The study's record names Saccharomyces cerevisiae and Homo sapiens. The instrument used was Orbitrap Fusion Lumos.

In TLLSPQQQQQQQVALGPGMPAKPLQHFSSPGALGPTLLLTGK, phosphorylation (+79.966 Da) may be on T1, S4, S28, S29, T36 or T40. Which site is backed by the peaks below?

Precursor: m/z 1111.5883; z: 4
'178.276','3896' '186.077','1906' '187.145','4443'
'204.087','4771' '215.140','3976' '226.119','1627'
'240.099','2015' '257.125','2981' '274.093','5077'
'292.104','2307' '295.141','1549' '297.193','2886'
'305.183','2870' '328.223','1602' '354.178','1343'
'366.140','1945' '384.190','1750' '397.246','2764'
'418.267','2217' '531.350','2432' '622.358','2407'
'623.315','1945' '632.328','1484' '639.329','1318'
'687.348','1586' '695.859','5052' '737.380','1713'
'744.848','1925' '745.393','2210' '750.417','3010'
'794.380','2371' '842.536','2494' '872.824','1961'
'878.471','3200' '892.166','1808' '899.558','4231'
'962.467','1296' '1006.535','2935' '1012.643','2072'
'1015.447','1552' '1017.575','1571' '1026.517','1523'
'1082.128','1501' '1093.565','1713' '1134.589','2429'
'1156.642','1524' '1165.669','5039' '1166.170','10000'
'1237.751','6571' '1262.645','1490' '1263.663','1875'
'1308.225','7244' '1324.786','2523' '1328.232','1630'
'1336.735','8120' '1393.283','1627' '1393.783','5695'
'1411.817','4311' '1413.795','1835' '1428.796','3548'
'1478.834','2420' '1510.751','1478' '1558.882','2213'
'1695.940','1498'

Take b2 at 215.140 and b3 at 328.223: this evidence fits S4 and not T1. y23^2 at 1165.669, y26^2 at 1308.225 and y27^2 at 1336.735 will fit S4 but will not fit S28. It is S4, and not S29, that fits y23^2 at 1165.669, y26^2 at 1308.225 and y27^2 at 1336.735. The modification is on S4: TLLS[Phospho]PQQQQQQQVALGPGMPAKPLQHFSSPGALGPTLLLTGK.

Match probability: 99%
Ions assigned:
305.18	y3
418.27	y4
531.35	y5
842.54	y8
899.56	y9
1012.64	y10
1237.75	y13
1324.79	y14
1411.82	y15
1558.88	y16
1695.94	y17
1017.58	y20^2
1165.67	y23^2
1308.23	y26^2
1336.74	y27^2
1393.28	y28^2
1428.80	y29^2
1156.64	y34^3
215.14	b2
328.22	b3
1328.23	y27-NH3^2
397.25	b4-H3PO4
622.36	b6-H3PO4
750.42	b7-H3PO4
878.47	b8-H3PO4
1006.54	b9-H3PO4
1134.59	b10-H3PO4
1262.65	b11-H3PO4
187.15	a2
226.12	int PQ
257.13	int QQ
297.19	int PAK
354.18	int PQQ
1166.17	y23^2 M+1
1263.66	b11-H3PO4 M+1